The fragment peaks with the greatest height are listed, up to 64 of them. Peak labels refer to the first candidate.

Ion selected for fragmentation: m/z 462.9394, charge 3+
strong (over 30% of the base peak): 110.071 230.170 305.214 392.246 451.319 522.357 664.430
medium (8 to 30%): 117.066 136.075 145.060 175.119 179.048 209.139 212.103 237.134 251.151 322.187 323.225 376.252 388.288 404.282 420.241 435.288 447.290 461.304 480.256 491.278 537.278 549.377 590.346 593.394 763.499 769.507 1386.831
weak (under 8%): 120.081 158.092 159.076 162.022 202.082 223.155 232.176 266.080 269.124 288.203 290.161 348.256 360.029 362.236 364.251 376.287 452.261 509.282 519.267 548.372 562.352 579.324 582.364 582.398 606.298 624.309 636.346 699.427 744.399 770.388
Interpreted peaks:
451.319 y1
110.071 H immonium
664.430 y4
522.357 y2
305.214 tag ion
593.394 y3
145.060 b2
763.499 y5
117.066 a2
322.187 int ALH
202.082 b3
624.309 b7
606.298 b7-H2O
Match: SGGTALHVAAAK(tmtpro)
Conf.: 0.99
Not ruled out: none
PTMs: a TMTpro tag on K12 | Mass error: +0.9 ppm | Matched intensity: 45% | Bond coverage: 7 of 11 | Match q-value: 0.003 | Protein: Protein phosphatase 1 regulatory subunit 12A (Ppp1r12a, Q9DBR7) | Residues: 198-209 | Organism: Mus musculus | Residues whose order the peaks leave open: S1-G2, T4-H7

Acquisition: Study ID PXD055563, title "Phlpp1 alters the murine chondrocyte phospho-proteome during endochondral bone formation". The sample was sourced from Mus musculus. Sample details: material: chondrocytes; extract: total protein (unenriched); fraction: 11. The sample was digested using trypsin. Run on Orbitrap Fusion Lumos.